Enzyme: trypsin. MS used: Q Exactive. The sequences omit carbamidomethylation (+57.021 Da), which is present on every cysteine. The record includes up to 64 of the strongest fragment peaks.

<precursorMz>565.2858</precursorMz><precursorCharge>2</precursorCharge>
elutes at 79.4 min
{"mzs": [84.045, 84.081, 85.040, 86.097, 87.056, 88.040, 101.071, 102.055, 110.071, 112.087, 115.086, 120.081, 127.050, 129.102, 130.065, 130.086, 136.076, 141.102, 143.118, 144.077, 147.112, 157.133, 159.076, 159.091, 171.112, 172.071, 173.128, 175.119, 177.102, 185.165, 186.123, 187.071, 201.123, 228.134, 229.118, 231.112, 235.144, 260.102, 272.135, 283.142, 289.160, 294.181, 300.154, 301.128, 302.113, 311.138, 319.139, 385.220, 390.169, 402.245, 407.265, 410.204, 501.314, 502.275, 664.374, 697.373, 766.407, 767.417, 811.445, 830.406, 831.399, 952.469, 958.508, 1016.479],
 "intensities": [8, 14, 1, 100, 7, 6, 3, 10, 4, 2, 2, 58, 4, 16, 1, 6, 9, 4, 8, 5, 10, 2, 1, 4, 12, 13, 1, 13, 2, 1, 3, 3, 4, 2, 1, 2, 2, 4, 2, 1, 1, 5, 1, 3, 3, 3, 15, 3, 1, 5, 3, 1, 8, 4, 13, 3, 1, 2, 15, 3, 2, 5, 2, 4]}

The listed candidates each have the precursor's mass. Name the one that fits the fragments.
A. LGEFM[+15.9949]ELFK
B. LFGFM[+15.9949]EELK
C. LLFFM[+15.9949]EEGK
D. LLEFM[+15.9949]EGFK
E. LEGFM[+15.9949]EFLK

Answer: A (LGEFM[+15.9949]ELFK). b and y ions matched in the spectrum: 7 for A, 2 for B, 2 for C, 3 for D and 5 for E.

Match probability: 99%
Peak identities:
E-H2O immonium 84.045
K-NH3 immonium 84.081
L/I immonium 86.097
E immonium 102.055
F immonium 120.081
y1-H2O 129.102
y1-NH3 130.086
a2 143.118
y1 147.112
int. GE-CO 159.076
b2 171.112
int. GE 187.071
y2 294.181
b3 300.154
int. M[+15.9949]EL 390.169
y3 407.265
y6-CH4SO 766.407
y6 830.406
y8-CH4SO 952.469
y8 1016.479
Apparently also in the isolation window: NGFFYVLNR (2+), giving b2 172.071, y1 175.119, y2 289.160, b3 319.139, y3 402.245, y4 501.314, y5 664.374, y6 811.445, y7 958.508